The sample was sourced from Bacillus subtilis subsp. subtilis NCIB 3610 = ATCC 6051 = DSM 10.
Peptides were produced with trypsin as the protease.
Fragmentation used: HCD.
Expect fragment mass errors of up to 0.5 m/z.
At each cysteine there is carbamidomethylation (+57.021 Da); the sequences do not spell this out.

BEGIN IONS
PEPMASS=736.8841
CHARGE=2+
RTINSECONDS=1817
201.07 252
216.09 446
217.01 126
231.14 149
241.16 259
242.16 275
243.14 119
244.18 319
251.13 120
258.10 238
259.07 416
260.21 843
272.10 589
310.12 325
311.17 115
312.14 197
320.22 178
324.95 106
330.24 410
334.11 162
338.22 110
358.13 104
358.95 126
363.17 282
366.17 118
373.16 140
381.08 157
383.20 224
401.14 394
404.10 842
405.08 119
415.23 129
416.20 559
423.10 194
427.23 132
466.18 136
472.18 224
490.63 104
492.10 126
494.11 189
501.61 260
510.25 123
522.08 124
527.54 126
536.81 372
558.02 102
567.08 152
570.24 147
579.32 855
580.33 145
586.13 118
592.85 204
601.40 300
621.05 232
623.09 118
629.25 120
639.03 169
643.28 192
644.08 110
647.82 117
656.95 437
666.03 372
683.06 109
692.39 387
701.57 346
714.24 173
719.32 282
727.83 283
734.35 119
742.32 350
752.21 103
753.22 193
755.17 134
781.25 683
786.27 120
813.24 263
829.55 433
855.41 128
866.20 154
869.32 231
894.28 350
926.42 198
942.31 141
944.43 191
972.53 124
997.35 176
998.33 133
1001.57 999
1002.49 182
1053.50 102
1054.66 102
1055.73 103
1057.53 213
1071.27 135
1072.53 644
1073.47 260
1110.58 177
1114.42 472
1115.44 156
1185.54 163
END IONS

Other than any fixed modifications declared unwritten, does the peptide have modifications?
No.

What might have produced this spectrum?
AERDGDHIYGVIK
Certainty: 90%

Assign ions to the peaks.
| m/z | ion |
|---|---|
| 201.07 | b2 |
| 242.16 | y2-H2O |
| 260.21 | y2 |
| 415.23 | y7 2+ |
| 416.20 | y4 |
| 472.18 | b4 |
| 579.32 | y5 |
| 580.33 | y5 M+1 |
| 692.39 | y6 |
| 701.57 | y12 2+ |
| 727.83 | precursor-H2O 2+ |
| 781.25 | b7 |
| 829.55 | y7 |
| 894.28 | b8 |
| 926.42 | y8-H2O |
| 944.43 | y8 |
| 1001.57 | y9 |
| 1002.49 | y9 M+1 |
| 1114.42 | b10 |
| 1115.44 | b10 M+1 |

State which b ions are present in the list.
b2, b4, b7, b8 and b10.